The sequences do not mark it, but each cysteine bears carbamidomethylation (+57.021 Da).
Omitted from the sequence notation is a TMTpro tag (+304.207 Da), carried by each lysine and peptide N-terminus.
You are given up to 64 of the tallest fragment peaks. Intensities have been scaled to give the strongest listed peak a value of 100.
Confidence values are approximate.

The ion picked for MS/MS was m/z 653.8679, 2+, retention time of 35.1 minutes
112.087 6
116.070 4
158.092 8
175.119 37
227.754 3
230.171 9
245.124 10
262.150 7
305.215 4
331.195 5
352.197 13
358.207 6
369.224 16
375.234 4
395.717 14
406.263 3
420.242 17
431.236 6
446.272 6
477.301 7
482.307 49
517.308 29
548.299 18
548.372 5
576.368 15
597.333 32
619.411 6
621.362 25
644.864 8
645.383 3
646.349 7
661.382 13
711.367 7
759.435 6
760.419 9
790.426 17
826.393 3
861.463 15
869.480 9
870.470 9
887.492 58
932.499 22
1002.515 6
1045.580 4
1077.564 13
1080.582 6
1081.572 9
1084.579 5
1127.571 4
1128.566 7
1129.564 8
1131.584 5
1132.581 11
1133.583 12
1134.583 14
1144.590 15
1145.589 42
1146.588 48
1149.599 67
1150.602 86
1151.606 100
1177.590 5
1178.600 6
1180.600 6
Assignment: DQIEAALSR
Chance of being right: 0.99
Modifications: only the fixed ones
Elemental formula: C49[13C]7H96N14[15N]2O19
Monoisotopic mass: 1305.7213 Da
Mass error: -0.1 ppm
Species: Homo sapiens
Neutral mass: 1305.721 Da
Residues whose order the peaks leave open: none
Explained peaks: imm R-NH3 (112.087), y1-NH3 (158.092), y1 (175.119), y2-NH3 (245.124), y2 (262.150), intact tag (305.215), y3-NH3 (358.207), y3 (375.234), b1 (420.242), y4 (446.272), y5 (517.308), b2 (548.299), parent-H2O 2+ (644.864), y6 (646.349), b3 (661.382), y7 (759.435), b4 (790.426), b5 (861.463), y8-H2O (869.480), y8-NH3 (870.470), y8 (887.492), b6 (932.499), b7 (1045.580)

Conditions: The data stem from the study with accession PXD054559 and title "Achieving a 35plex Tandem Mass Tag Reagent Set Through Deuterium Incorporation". Source species: Homo sapiens. Recorded for this sample: material: cells. Proteolysis: trypsin. Fragmentation was done with HCD.